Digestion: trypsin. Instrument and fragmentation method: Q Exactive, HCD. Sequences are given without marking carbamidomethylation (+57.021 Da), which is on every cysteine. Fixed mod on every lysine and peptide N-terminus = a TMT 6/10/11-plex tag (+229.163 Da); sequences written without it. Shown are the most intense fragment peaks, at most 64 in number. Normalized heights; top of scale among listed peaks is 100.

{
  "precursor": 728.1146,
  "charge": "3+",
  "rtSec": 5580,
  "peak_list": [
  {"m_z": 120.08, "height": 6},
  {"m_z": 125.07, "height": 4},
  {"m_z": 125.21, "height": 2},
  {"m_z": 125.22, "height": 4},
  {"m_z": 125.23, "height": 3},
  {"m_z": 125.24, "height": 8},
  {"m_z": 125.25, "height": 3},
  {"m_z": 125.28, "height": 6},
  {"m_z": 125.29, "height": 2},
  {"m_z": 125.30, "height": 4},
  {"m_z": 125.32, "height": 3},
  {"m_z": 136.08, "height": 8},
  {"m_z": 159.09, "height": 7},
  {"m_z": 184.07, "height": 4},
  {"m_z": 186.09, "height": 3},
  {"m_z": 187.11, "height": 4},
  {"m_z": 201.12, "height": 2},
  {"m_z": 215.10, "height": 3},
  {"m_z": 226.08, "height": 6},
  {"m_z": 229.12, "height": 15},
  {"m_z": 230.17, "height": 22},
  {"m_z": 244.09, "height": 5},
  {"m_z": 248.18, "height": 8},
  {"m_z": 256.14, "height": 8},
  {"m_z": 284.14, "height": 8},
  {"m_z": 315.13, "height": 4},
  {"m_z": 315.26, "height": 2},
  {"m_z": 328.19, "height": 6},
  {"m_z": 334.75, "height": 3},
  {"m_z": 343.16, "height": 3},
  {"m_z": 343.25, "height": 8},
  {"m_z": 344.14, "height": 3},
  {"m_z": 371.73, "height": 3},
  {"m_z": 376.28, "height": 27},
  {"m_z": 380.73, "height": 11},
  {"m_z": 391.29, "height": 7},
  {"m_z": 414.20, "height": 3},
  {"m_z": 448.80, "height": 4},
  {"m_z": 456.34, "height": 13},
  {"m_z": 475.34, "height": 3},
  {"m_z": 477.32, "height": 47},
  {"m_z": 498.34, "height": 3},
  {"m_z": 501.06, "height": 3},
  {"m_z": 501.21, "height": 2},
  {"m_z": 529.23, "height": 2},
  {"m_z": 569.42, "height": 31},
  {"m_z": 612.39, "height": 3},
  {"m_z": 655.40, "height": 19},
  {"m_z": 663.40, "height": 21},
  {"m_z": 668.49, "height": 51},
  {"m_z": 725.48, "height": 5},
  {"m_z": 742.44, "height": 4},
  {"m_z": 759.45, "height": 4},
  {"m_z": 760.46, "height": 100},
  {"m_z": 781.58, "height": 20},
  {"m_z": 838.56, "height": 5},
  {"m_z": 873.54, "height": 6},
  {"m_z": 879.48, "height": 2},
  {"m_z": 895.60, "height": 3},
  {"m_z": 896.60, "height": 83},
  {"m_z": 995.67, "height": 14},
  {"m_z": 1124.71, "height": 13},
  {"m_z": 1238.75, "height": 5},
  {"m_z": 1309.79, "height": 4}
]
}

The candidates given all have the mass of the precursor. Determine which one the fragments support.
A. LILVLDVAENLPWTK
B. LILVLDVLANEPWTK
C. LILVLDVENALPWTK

LILVLDVENALPWTK, candidate C. Matched b and y ions by option: 14 for A, 12 for B and 16 for C.

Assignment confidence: 0.99
Assigned peaks:
159.09 W immonium
186.09 NA internal
187.11 DV-CO internal
201.12 LD-CO internal
215.10 DV internal
226.08 EN-H2O internal
229.12 LD internal
230.17 tag ion
244.09 EN internal
256.14 PW-CO internal
284.14 PW internal
315.13 ENA internal
315.26 a(1)
328.19 VLD internal
343.16 VEN internal
343.25 b(1)
344.14 DVE internal
371.73 y(4)-H2O²⁺
376.28 y(1)
380.73 y(4)²⁺
414.20 VENA internal
456.34 b(2)
477.32 y(2)
569.42 b(3)
663.40 y(3)
668.49 b(4)
742.44 y(4)-H2O
760.46 y(4)
781.58 b(5)
873.54 y(5)
896.60 b(6)
995.67 b(7)
1124.71 b(8)
1238.75 b(9)
1309.79 b(10)